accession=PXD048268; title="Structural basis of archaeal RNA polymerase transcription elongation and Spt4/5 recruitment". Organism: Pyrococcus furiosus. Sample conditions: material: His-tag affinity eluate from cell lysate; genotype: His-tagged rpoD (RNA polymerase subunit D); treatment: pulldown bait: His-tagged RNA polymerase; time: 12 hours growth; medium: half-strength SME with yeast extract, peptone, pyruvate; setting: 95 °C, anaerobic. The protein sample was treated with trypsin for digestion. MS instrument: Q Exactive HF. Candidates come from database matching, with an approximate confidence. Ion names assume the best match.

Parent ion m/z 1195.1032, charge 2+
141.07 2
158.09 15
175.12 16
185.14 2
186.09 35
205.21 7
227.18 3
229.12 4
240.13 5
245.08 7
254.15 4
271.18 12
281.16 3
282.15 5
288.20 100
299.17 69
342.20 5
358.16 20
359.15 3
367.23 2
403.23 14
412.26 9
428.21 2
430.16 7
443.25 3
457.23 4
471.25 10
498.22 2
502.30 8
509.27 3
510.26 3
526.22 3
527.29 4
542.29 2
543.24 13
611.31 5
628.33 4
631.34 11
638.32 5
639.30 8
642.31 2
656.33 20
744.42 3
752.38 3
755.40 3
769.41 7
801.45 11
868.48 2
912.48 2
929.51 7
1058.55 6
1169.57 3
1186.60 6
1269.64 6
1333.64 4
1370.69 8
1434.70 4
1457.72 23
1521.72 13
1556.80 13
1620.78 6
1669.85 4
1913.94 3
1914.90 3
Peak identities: [(175.12, "y1 +R"), (288.20, "y2 +I"), (403.23, "y3 +D"), (502.30, "y4 +V"), (631.34, "y5 +E"), (744.42, "y6 +L"), (801.45, "y7 +G"), (929.51, "y8 +Q"), (1058.55, "y9 +E"), (1186.60, "y10 +Q"), (1333.64, "y11 +M(ox)"), (1434.70, "y12 +T"), (1521.72, "y13 +S"), (1620.78, "y14 +V"), (186.09, "b2 +NA"), (299.17, "b3 +I"), (412.26, "b4 +I"), (527.29, "b5 +D"), (656.33, "b6 +E"), (769.41, "b7 +I"), (868.48, "b8 +V"), (912.48, "y8-NH3"), (1269.64, "y11-CH4SO"), (1370.69, "y12-CH4SO"), (1457.72, "y13-CH4SO"), (1556.80, "y14-CH4SO"), (1913.94, "y17-CH4SO"), (281.16, "b3-H2O"), (282.15, "b3-NH3"), (509.27, "b5-H2O"), (510.26, "b5-NH3"), (638.32, "b6-H2O"), (639.30, "b6-NH3"), (752.38, "b7-NH3"), (158.09, "a2"), (271.18, "a3"), (628.33, "a6"), (227.18, "int. II"), (229.12, "int. ID"), (245.08, "int. DE"), (342.20, "int. IID"), (358.16, "int. IDE"), (428.21, "int. EQGL"), (457.23, "int. DEIV"), (471.25, "int. IIDE")]
Putative peptide: NAIIDEIVSTM(ox)QEQGLEVDIR, almost certain
Modifications: oxidation on M11 | Chemical formula: C100H169N27O38S | Precursor neutral mass: 2388.192 Da